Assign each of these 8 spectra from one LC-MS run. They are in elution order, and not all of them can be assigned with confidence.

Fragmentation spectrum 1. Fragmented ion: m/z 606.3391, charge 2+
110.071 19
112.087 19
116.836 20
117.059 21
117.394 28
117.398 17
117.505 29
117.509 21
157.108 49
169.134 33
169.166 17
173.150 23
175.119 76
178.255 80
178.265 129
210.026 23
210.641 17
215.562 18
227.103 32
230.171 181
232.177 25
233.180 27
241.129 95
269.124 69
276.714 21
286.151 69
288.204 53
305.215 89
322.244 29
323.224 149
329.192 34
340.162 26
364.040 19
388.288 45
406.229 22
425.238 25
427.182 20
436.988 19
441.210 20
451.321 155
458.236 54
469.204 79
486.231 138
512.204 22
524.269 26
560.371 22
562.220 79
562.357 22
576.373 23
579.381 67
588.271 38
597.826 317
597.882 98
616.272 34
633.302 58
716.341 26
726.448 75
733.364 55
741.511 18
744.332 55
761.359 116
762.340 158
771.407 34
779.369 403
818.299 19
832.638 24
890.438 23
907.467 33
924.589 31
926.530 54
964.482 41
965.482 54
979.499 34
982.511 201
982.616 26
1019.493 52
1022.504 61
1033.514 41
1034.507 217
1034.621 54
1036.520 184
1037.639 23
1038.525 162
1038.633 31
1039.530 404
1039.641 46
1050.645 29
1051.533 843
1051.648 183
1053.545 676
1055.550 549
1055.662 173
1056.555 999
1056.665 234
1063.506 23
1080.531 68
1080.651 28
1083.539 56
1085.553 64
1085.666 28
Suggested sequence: REAEFQK(+304.21) [65%]; alternatively something else [35%]
Fragment matches: 451.32 -> y1 +K(+304.21), 579.38 -> y2 +Q, 726.45 -> y3 +F, 926.53 -> y5 +AE, 286.15 -> b2 +RE, 486.23 -> b4 +AE, 633.30 -> b5 +F, 761.36 -> b6 +Q, 562.36 -> y2-NH3, 269.12 -> b2-NH3, 340.16 -> b3-NH3, 469.20 -> b4-NH3, 616.27 -> b5-NH3, 744.33 -> b6-NH3, 329.19 -> a3, 458.24 -> a4, 733.36 -> a6, 597.83 -> precursor-NH3++, 112.09 -> immonium R-NH3, 305.22 -> whole tag

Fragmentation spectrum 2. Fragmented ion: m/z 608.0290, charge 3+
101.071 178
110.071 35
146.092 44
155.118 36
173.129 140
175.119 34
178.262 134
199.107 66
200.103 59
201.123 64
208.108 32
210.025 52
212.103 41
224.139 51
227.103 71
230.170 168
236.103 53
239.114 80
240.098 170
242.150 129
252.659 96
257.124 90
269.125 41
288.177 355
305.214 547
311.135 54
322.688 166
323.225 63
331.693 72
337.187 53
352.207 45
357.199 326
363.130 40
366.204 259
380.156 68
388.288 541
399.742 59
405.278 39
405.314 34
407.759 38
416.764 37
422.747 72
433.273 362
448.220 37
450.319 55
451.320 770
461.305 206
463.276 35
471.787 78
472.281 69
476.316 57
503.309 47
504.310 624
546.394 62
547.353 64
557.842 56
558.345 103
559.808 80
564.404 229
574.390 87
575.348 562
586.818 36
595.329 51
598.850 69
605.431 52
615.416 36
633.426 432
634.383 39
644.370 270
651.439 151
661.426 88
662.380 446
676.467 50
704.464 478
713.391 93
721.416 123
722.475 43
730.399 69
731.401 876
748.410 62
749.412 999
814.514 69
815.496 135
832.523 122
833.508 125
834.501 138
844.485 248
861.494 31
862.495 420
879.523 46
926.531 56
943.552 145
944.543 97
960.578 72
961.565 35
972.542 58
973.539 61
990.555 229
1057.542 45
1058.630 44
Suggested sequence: unknown

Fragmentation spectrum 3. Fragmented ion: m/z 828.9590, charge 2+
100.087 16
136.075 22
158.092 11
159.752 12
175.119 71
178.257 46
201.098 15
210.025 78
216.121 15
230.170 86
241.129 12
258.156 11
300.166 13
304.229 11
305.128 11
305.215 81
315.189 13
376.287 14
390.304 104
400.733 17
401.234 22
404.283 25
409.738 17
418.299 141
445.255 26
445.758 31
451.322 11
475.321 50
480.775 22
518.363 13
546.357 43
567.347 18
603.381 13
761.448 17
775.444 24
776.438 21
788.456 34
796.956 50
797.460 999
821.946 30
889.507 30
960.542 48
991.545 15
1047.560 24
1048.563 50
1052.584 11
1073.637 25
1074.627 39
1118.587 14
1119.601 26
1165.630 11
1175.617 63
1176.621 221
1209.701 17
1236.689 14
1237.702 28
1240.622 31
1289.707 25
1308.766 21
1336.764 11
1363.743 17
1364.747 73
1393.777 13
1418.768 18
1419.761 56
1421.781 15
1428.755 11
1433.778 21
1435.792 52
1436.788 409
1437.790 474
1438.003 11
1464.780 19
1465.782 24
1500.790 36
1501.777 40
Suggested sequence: (+304.21)-IGAGGTGAALYVM(+15.99)R [90%]
Fragment matches: 175.12 -> y1 +R, 418.30 -> b1 +(+304.21)-I, 475.32 -> b2 +G, 546.36 -> b3 +A, 603.38 -> b4 +G, 761.45 -> b6 +GT, 889.51 -> b8 +GA, 960.54 -> b9 +A, 1073.64 -> b10 +L, 1236.69 -> b11 +Y, 158.09 -> y1-NH3, 258.16 -> y2-CH4SO, 305.13 -> y2-NH3, 775.44 -> y7-CH4SO, 1047.56 -> y11-CH4SO, 1175.62 -> y13-CH4SO, 1464.78 -> b13-H2O, 390.30 -> a1, 518.36 -> a3, 796.96 -> precursor-CH4SO++, 136.08 -> immonium Y, 305.22 -> whole tag, 1465.78 -> b13-H2O 13C

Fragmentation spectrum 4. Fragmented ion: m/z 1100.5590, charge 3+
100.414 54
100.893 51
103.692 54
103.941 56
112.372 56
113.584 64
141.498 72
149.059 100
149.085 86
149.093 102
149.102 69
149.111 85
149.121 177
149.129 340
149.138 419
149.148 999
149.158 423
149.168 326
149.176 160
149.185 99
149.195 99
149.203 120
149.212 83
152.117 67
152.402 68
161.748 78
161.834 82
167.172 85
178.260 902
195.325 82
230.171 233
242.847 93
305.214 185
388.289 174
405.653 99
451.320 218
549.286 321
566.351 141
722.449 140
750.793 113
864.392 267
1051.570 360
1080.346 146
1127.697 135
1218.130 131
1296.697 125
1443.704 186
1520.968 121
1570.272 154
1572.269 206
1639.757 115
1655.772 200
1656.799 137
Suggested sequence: (+304.21)-EDAEDK(+304.21)VTFPDNYDAEERDK(+304.21) at M+1 [90%]
Fragment matches: 451.32 -> y1 +K(+304.21), 566.35 -> y2 +D, 722.45 -> y3 +R, 1051.57 -> y6 +AEE, 1443.70 -> y9 +NYD, 1655.77 -> y11 +PD, 1218.13 -> y15++, 549.29 -> b2 +(+304.21)-ED, 864.39 -> b5 +AED, 1296.70 -> b6 +K(+304.21), 305.21 -> whole tag

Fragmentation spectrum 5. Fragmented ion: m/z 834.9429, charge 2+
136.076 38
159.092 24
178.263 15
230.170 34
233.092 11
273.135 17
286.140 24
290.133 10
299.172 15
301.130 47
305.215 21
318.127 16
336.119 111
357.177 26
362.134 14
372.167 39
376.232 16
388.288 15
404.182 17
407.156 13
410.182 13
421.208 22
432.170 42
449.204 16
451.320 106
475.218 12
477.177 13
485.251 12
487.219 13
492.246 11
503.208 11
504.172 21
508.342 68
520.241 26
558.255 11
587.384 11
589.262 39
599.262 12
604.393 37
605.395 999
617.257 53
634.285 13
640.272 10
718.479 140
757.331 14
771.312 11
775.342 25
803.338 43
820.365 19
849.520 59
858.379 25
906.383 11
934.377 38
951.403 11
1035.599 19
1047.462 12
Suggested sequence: YGDLANWMIPGK(+304.21) [99%]
Fragment matches: 451.32 -> y1 +K(+304.21), 508.34 -> y2 +G, 605.40 -> y3 +P, 718.48 -> y4 +I, 849.52 -> y5 +M, 1035.60 -> y6 +W, 336.12 -> b3 +YGD, 449.20 -> b4 +L, 520.24 -> b5 +A, 634.29 -> b6 +N, 820.37 -> b7 +W, 951.40 -> b8 +M, 587.38 -> y3-H2O, 617.26 -> b6-NH3, 803.34 -> b7-NH3, 934.38 -> b8-NH3, 1047.46 -> b9-NH3, 421.21 -> a4, 492.25 -> a5, 273.14 -> int. NW-CO, 286.14 -> int. GDL, 290.13 -> int. WM-CO, 299.17 -> int. LAN, 301.13 -> int. NW, 318.13 -> int. WM, 357.18 -> int. GDLA, 372.17 -> int. ANW, 432.17 -> int. NWM, 485.25 -> int. LANW, 503.21 -> int. ANWM, 136.08 -> immonium Y, 159.09 -> immonium W, 305.22 -> whole tag

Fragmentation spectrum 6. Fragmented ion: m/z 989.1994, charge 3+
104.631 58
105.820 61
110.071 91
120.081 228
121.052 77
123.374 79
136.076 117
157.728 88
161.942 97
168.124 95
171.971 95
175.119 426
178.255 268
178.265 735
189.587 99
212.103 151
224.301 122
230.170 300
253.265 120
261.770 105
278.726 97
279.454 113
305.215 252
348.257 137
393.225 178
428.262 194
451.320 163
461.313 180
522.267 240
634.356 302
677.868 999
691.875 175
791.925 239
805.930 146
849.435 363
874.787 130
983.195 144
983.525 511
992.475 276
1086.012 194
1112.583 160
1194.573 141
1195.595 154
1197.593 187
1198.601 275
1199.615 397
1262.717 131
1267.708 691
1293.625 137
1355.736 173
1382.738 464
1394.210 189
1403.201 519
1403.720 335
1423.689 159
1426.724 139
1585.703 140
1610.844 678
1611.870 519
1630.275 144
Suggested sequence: (+304.21)-RGIGGIFFDDLDSPSK(+304.21)EEAFR at M+1 [90%]
Fragment matches: 175.12 -> y1 +R, 393.23 -> y3 +AF, 522.27 -> y4 +E, 677.87 -> y9++, 791.93 -> y11++ +LD, 461.31 -> b1 +(+304.21)-R, 1267.71 -> b9, 634.36 -> b9++, 1382.74 -> b10 +D, 691.88 -> b10++, 1610.84 -> b12 +LD, 805.93 -> b12++, 849.44 -> b13++ +S, 983.20 -> precursor-NH3+++, 120.08 -> immonium F, 305.22 -> whole tag, 983.53 -> precursor-NH3+++ 13C

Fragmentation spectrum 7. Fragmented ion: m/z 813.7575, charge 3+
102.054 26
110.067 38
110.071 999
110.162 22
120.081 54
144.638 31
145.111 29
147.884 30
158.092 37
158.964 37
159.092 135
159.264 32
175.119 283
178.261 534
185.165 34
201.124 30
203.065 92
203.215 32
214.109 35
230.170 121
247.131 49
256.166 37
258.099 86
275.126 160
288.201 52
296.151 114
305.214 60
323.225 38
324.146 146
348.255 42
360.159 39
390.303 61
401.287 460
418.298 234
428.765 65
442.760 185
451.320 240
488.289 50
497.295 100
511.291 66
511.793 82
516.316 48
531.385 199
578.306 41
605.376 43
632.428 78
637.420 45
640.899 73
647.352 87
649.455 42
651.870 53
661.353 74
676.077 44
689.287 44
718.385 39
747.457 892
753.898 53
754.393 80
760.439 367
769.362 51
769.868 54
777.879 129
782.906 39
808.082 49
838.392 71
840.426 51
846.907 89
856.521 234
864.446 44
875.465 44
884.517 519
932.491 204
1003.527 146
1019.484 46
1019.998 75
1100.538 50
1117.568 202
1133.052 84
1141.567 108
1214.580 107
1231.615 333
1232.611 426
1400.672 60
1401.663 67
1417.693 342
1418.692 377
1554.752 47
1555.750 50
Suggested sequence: (+304.21)-LITDHHWNNAGDLMDLIR at M+1 [99%]
Fragment matches: 175.12 -> y1 +R, 288.20 -> y2 +I, 401.29 -> y3 +L, 516.32 -> y4 +D, 647.35 -> y5 +M, 760.44 -> y6 +L, 875.47 -> y7 +D, 932.49 -> y8 +G, 1003.53 -> y9 +A, 1117.57 -> y10 +N, 1231.62 -> y11 +N, 1417.69 -> y12 +W, 1554.75 -> y13 +H, 777.88 -> y13++, 418.30 -> b1 +(+304.21)-L, 531.39 -> b2 +I, 632.43 -> b3 +T, 747.46 -> b4 +D, 884.52 -> b5 +H, 442.76 -> b5++, 511.29 -> b6++ +H, 661.35 -> b8++ +WN, 753.90 -> b10++ +NA, 1019.48 -> b15++, 158.09 -> y1-NH3, 1100.54 -> y10-NH3, 1214.58 -> y11-NH3, 1400.67 -> y12-NH3, 769.36 -> y13-NH3++, 390.30 -> a1, 856.52 -> a5, 247.13 -> int. HH-CO, 275.13 -> int. HH, 296.15 -> int. HW-CO, 324.15 -> int. HW, 360.16 -> int. DLM, 110.07 -> immonium H, 159.09 -> immonium W, 305.21 -> whole tag, 511.79 -> b6++ 13C, 769.87 -> y13-NH3++ 13C, 1232.61 -> y11 13C, 1418.69 -> y12 13C, 1555.75 -> y13 13C

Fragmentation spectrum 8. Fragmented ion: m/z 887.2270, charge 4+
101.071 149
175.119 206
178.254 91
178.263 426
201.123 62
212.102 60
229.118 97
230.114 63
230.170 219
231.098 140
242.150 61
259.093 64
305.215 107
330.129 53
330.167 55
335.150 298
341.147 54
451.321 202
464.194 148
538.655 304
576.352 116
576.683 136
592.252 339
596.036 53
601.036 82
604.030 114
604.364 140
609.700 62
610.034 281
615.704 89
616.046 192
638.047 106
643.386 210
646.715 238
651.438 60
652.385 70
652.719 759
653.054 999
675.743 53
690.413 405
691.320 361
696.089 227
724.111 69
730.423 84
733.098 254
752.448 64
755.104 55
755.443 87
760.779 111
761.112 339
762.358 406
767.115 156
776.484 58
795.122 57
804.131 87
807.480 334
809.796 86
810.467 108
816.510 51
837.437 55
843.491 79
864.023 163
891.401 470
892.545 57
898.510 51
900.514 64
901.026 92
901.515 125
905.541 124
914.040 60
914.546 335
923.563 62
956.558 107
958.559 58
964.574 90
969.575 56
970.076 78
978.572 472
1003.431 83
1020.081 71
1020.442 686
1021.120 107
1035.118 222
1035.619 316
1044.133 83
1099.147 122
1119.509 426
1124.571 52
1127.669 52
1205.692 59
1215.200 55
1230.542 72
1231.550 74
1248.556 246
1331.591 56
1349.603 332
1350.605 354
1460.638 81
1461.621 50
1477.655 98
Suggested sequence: (+304.21)-K(+304.21)K(+304.21)MESD(-18.01)LTQLQTEVEEAVQEC(+57.02)R [45%]; alternatively (+304.21)-K(+304.21)K(+304.21)MES(-18.01)DLTQLQTEVEEAVQEC(+57.02)R [20%]; alternatively (+304.21)-K(+304.21)K(+304.21)ME(-18.01)SDLTQLQTEVEEAVQEC(+57.02)R [20%]
Localization is not certain.
Fragment matches, taking the likeliest candidate: 175.12 -> y1 +R, 335.15 -> y2 +C(+57.02), 464.19 -> y3 +E, 592.25 -> y4 +Q, 691.32 -> y5 +V, 762.36 -> y6 +A, 891.40 -> y7 +E, 1020.44 -> y8 +E, 1119.51 -> y9 +V, 1248.56 -> y10 +E, 1349.60 -> y11 +T, 1477.66 -> y12 +Q, 807.48 -> b6++, 538.66 -> b6+++, 864.02 -> b7++ +L, 576.35 -> b7+++, 914.55 -> b8++ +T, 610.03 -> b8+++, 978.57 -> b9++ +Q, 652.72 -> b9+++, 1035.12 -> b10++ +L, 690.41 -> b10+++, 1099.15 -> b11++ +Q, 733.10 -> b11+++, 809.80 -> b13+++ +TE, 1230.54 -> y10-H2O, 1331.59 -> y11-H2O, 1460.64 -> y12-NH3, 905.54 -> b8-H2O++, 969.58 -> b9-H2O++, 201.12 -> int. EV-CO, 212.10 -> int. TQ-H2O, 229.12 -> int. EV, 230.11 -> int. TQ, 231.10 -> int. TE, 242.15 -> int. QL, 259.09 -> int. EE, 330.13 -> int. EEA, 330.17 -> int. TEV, 101.07 -> immonium Q, 305.22 -> whole tag, 576.68 -> b7+++ 13C, 653.05 -> b9+++ 13C, 970.08 -> b9-H2O++ 13C, 1035.62 -> b10++ 13C, 1231.55 -> y10-H2O 13C, 1350.61 -> y11 13C

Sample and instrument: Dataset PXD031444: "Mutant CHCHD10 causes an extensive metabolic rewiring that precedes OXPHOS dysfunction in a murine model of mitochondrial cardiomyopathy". The sample was taken from Mus musculus. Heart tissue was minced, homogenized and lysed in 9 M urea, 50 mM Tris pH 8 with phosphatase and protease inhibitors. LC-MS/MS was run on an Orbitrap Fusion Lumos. Sample details: material: heart. The proteins had been digested by trypsin. Mass spectrometer: Orbitrap Fusion Lumos. Fragmentation method: HCD.